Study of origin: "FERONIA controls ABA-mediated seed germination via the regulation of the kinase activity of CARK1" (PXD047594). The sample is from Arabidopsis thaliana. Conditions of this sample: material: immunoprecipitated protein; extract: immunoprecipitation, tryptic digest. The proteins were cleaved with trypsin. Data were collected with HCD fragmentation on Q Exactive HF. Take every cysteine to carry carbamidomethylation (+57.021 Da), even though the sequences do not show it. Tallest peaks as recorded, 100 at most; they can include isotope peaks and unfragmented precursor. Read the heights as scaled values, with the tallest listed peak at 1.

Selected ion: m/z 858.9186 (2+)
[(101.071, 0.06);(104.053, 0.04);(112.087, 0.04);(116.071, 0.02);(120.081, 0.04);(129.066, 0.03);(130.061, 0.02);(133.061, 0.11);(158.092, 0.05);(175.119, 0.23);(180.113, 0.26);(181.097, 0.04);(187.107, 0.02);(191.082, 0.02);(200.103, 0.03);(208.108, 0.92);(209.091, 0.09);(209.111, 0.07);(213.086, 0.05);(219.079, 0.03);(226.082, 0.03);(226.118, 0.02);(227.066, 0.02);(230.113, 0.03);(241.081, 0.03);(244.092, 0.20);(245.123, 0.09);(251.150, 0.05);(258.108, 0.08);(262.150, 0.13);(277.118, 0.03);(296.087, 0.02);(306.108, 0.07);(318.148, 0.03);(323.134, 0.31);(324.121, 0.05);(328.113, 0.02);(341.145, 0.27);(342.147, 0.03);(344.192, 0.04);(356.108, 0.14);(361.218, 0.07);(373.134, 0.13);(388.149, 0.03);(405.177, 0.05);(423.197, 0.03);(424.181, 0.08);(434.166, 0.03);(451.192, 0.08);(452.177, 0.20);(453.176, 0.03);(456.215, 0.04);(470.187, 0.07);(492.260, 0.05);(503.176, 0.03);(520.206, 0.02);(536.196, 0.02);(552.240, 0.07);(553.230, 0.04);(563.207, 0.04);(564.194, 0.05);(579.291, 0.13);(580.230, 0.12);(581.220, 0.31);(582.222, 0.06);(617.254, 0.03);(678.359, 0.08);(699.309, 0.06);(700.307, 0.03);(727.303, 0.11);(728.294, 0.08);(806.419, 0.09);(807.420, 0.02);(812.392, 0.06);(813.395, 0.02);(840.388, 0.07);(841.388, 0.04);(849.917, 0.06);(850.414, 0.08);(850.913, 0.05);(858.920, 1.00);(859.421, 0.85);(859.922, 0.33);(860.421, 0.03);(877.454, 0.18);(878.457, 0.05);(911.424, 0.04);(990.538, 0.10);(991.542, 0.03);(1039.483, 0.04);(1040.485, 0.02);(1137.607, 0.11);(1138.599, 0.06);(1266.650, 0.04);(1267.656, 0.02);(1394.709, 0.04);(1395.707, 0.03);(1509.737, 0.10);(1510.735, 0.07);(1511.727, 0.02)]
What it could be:
- QPD(-h2o)QEFLAQVSMVSR: 85%
Elemental formula: C74H117N21O24S
Theoretical neutral mass: 1715.8301 Da
Mass error: -4.3 ppm
Matched intensity: 73%
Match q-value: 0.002
Precursor neutral mass: 1715.823 Da
Stretches of unproven order: Q1-P2
Fragment matches:
- 101.071: a(1)
- 104.053: imm M
- 112.087: imm R-NH3
- 120.081: imm F
- 158.092: y(1)-NH3
- 175.119: y(1)
- 187.107: int. VS
- 200.103: int. AQ
- 208.108: b(2)-H2O
- 209.091: b(2)-NH3
- 209.111: b(2)-H2O M+1
- 219.079: int. SM
- 226.082: int. D(-h2o)Q
- 226.118: b(2)
- 230.113: int. QE-CO
- 245.123: y(2)-NH3
- 258.108: int. QE
- 262.150: y(2)
- 277.118: int. EF
- 306.108: b(3)-NH3
- 318.148: int. VSM
- 323.134: b(3)
- 344.192: y(3)-NH3
- 361.218: y(3)
- 405.177: int. QEF
- 423.197: a(4)
- 434.166: b(4)-NH3
- 451.192: b(4)
- 452.177: int. PD(-h2o)QE
- 453.176: int. PD(-h2o)QE M+1
- 492.260: y(4)
- 552.240: a(5)
- 563.207: b(5)-NH3
- 579.291: y(5)
- 580.230: b(5)
- 678.359: y(6)
- 699.309: a(6)
- 700.307: a(6) M+1
- 727.303: b(6)
- 806.419: y(7)
- 807.420: y(7) M+1
- 812.392: a(7)
- 813.395: a(7) M+1
- 840.388: b(7)
- 841.388: b(7) M+1
- 849.917: precursor-H2O^2+
- 850.414: precursor-NH3^2+
- 850.913: precursor-NH3^2+ M+1
- 858.920: precursor^2+
- 859.421: precursor^2+ M+1
- 859.922: precursor^2+ M+2
- 860.421: precursor^2+ M+3
- 877.454: y(8)
- 878.457: y(8) M+1
- 911.424: b(8)
- 990.538: y(9)
- 991.542: y(9) M+1
- 1039.483: b(9)
- 1040.485: b(9) M+1
- 1137.607: y(10)
- 1266.650: y(11)
- 1267.656: y(11) M+1
- 1394.709: y(12)
- 1395.707: y(12) M+1